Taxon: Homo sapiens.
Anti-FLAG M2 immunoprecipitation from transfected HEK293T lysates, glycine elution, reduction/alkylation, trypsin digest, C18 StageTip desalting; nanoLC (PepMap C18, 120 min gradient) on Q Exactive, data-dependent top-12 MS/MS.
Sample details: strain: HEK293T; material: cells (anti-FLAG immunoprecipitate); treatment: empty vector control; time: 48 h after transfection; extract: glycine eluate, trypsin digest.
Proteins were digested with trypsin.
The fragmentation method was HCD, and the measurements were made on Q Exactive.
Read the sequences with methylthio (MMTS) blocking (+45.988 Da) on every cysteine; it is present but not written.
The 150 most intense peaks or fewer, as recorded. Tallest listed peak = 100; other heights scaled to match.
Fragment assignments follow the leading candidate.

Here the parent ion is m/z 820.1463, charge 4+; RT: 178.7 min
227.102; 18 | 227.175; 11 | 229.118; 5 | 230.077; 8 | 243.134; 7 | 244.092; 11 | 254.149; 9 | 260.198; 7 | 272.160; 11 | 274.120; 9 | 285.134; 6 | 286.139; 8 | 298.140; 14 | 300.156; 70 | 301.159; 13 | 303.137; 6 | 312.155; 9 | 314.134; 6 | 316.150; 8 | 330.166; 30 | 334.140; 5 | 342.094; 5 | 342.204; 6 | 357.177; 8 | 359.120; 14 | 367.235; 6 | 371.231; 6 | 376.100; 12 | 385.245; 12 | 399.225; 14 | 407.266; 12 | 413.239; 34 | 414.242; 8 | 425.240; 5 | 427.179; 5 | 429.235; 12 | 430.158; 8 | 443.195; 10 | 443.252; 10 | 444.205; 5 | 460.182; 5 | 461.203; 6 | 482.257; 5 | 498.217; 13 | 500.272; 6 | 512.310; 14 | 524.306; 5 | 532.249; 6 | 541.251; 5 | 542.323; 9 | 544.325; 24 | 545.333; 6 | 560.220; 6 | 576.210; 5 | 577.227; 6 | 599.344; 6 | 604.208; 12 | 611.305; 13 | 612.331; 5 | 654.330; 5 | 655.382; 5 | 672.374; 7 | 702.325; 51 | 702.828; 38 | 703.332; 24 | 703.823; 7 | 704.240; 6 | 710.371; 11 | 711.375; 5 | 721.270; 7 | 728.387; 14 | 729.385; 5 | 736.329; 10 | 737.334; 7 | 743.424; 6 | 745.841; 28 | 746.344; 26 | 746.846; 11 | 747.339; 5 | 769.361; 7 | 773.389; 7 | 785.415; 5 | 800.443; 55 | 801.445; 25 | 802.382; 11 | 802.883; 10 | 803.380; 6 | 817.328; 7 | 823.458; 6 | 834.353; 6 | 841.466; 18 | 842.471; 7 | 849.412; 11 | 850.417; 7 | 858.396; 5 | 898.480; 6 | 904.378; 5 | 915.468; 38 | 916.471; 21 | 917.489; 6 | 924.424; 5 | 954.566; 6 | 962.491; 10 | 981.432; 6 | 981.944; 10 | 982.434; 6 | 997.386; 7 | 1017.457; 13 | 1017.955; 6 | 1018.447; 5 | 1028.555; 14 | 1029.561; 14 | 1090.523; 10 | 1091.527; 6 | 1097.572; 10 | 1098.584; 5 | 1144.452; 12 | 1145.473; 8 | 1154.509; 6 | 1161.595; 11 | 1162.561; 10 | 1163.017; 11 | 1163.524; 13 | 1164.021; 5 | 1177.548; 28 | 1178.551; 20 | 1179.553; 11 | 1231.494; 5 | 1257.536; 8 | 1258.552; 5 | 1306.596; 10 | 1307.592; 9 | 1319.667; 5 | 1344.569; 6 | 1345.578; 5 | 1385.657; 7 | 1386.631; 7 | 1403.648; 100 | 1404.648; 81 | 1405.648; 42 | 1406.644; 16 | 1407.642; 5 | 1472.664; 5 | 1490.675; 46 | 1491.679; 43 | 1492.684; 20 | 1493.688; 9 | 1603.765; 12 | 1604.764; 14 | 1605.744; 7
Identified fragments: 1403.65 -> y12 | 1404.65 -> y12 13C | 300.16 -> b3 | 800.44 -> y7 | 702.33 -> y12++ | 1490.68 -> y13 | 1491.68 -> y13 13C | 1405.65 -> y12 13C2 | 702.83 -> y12++ 13C | 915.47 -> y8 | 413.24 -> b4 | 330.17 -> internal-SEL | 745.84 -> y13++ | 1177.55 -> y10 | 746.34 -> y13++ 13C | 801.45 -> y7 13C | 544.33 -> y4 | 703.33 -> y12++ 13C2 | 916.47 -> y8 13C | 1178.55 -> y10 13C | 1492.68 -> y13 13C2 | 841.47 -> b8 | 227.10 -> internal-PE | 1406.64 -> y12 13C3 | 1028.56 -> y9 | 728.39 -> b7 | 359.12 -> internal-DNE | 512.31 -> b5 | 1029.56 -> y9 13C | 1604.76 -> y14 13C | 298.14 -> internal-VSE-H2O | 301.16 -> b3 13C | 407.27 -> y3 | 385.25 -> a4 | 376.10 -> internal-PEC | 429.24 -> internal-IVSE | 1603.77 -> y14 | 604.21 -> internal-PECLD | 272.16 -> a3 | 227.18 -> internal-II | 746.85 -> y13++ 13C2 | 710.37 -> b7-H2O | 244.09 -> internal-NE | 802.38 -> y14++ | 1179.55 -> y10 13C2 | 802.88 -> y14++ 13C | 443.25 -> internal-SELL | 1306.60 -> y11 | 1493.69 -> y13 13C3 | 1307.59 -> y11 13C | 312.16 -> internal-SEL-H2O | 230.08 -> internal-DN | 357.18 -> internal-NEL | 414.24 -> b4 13C | 286.14 -> internal-LDG | 316.15 -> internal-VSE | 430.16 -> internal-ADNE | 243.13 -> internal-EL | 260.20 -> y2 | 1386.63 -> y12-NH3 | 1385.66 -> y12-H2O | 672.37 -> y5 | 842.47 -> b8 13C | 599.34 -> b6 | 823.46 -> b8-H2O | 743.42 -> y6 | 545.33 -> y4 13C | 342.20 -> internal-DII | 981.43 -> y17++ | 803.38 -> y14++ 13C2 | 314.13 -> internal-SPE | 285.13 -> internal-HF | 371.23 -> internal-LLGS | 954.57 -> b9 | 729.39 -> b7 13C | 229.12 -> internal-DI | 858.40 -> y15-NH3++ | 1472.66 -> y13-H2O | 711.38 -> b7-H2O 13C | 334.14 -> internal-FAD
Best match: ADIIVSELLGSFADNELSPECLDGAQHFLK, probability 99%
Calculated monoisotopic mass: 3276.5683 Da
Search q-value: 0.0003
From protein: Protein arginine N-methyltransferase 5 (PRMT5, O14744)
Protein positions: 429-458
Organism: Homo sapiens
Observed mass: 3276.556 Da
Residues whose order the peaks leave open: A1-I3, G10-A13, D14-E16, L29-K30